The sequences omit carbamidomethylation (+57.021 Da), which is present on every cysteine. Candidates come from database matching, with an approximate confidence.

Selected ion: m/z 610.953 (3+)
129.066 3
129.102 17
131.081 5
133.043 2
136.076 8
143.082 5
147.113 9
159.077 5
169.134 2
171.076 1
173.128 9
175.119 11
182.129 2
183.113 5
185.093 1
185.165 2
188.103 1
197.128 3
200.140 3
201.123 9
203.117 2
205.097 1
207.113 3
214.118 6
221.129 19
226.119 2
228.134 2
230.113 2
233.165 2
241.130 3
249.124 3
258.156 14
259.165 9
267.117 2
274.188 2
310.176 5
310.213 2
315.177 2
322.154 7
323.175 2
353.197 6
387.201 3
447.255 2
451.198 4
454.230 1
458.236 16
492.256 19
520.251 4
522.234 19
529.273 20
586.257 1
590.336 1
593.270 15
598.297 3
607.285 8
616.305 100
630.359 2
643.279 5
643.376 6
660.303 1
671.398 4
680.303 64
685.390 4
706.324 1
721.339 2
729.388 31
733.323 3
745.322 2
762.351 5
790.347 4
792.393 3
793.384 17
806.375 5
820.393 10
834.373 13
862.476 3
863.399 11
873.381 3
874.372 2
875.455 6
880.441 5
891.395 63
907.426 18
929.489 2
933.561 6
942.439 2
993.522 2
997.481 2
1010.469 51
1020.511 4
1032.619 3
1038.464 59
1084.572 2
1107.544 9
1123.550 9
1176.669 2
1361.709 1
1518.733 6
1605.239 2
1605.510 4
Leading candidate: TFDREGQGFISAAEM[Oxidation]R - almost certain, 99%
PTMs: oxidation on M15; Explained intensity: 67%; Bond coverage: 11 of 15; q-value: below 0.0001; Observed mass: 1829.837 Da
Peak identities: 175.119 y1 | 221.129 a2 | 230.113 internal SAA | 249.124 b2 | 258.156 y2-CH4SO | 322.154 y2 | 387.201 y3-CH4SO | 451.198 y3 | 458.236 y4-CH4SO | 492.256 a4 | 520.251 b4 | 522.234 y4 | 529.273 y5-CH4SO | 593.270 y5 | 616.305 y6-CH4SO | 680.303 y6 | 729.388 y7-CH4SO | 793.384 y7 | 806.375 a7 | 834.373 b7 | 863.399 a8 | 873.381 b8-H2O | 874.372 b8-NH3 | 891.395 b8 | 997.481 y9 | 1010.469 a9 | 1038.464 b9 | 1518.733 y14-CH4SO

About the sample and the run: In terms of species, the sample is from Schistosoma mansoni. The sample: material: esophageal fragment; time: adult, 45 days after mouse infection. Protease for the digest: trypsin.